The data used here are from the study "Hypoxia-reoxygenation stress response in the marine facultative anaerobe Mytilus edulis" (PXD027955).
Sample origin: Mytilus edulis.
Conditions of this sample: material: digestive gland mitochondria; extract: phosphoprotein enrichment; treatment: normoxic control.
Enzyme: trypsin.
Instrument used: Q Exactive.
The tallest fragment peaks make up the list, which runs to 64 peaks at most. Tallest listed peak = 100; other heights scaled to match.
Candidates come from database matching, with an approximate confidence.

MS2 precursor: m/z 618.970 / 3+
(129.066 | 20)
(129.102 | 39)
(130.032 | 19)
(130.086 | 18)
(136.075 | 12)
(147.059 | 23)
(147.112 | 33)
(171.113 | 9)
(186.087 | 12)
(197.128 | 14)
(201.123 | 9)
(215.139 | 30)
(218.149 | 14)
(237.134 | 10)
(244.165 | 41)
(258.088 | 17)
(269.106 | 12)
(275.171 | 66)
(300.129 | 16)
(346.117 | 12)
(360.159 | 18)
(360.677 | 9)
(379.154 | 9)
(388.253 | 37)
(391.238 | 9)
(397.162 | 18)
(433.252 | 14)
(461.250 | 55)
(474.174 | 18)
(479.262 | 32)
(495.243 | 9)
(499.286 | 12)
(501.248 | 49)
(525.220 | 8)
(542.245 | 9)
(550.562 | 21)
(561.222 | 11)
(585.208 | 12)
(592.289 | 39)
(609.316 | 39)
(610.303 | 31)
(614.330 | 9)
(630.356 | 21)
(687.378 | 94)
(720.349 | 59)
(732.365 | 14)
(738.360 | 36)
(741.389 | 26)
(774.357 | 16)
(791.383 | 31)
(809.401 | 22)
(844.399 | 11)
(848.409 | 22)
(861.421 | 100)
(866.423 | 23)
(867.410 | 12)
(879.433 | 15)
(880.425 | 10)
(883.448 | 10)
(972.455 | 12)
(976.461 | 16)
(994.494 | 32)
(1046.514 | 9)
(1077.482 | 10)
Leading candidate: EIVHMQAGQC(pam)GNQIGAK (90%)
Mods: propionamide on C10 | Molecular formula: C76H127N25O25S2 | Calculated mass: 1853.8876 Da | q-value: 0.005 | Precursor neutral mass: 1853.888 Da | Stretches of unproven order: E1-H4, N12-Q13
Peak assignments:
(129.066 | 20) "AG internal"
(129.102 | 39) "y1-H2O"
(130.032 | 19) "unassigned"
(130.086 | 18) "y1-NH3"
(136.075 | 12) "unassigned"
(147.059 | 23) "unassigned"
(147.112 | 33) "y1"
(171.113 | 9) "IG internal"
(186.087 | 12) "GQ internal"
(197.128 | 14) "unassigned"
(201.123 | 9) "y2-NH3"
(215.139 | 30) "a2"
(218.149 | 14) "y2"
(237.134 | 10) "VH internal"
(244.165 | 41) "unassigned"
(258.088 | 17) "unassigned"
(269.106 | 12) "HM internal"
(275.171 | 66) "y3"
(300.129 | 16) "GNQ internal"
(346.117 | 12) "C(pam)GN internal"
(360.159 | 18) "unassigned"
(360.677 | 9) "b6-H2O²⁺"
(379.154 | 9) "unassigned"
(388.253 | 37) "y4"
(391.238 | 9) "unassigned"
(397.162 | 18) "HMQ internal"
(433.252 | 14) "unassigned"
(461.250 | 55) "b4-H2O"
(474.174 | 18) "QC(pam)GN internal"
(479.262 | 32) "b4"
(495.243 | 9) "y9²⁺"
(499.286 | 12) "y5-NH3"
(501.248 | 49) "unassigned"
(525.220 | 8) "unassigned"
(542.245 | 9) "unassigned"
(550.562 | 21) "unassigned"
(561.222 | 11) "unassigned"
(585.208 | 12) "unassigned"
(592.289 | 39) "b5-H2O"
(609.316 | 39) "unassigned"
(610.303 | 31) "b5"
(614.330 | 9) "unassigned"
(630.356 | 21) "y6"
(687.378 | 94) "y7"
(720.349 | 59) "b6-H2O"
(732.365 | 14) "unassigned"
(738.360 | 36) "b6"
(741.389 | 26) "unassigned"
(774.357 | 16) "unassigned"
(791.383 | 31) "b7-H2O"
(809.401 | 22) "b7"
(844.399 | 11) "y8-NH3"
(848.409 | 22) "b8-H2O"
(861.421 | 100) "y8"
(866.423 | 23) "b8"
(867.410 | 12) "unassigned"
(879.433 | 15) "unassigned"
(880.425 | 10) "unassigned"
(883.448 | 10) "unassigned"
(972.455 | 12) "y9-NH3"
(976.461 | 16) "b9-H2O"
(994.494 | 32) "b9"
(1046.514 | 9) "y10"
(1077.482 | 10) "unassigned"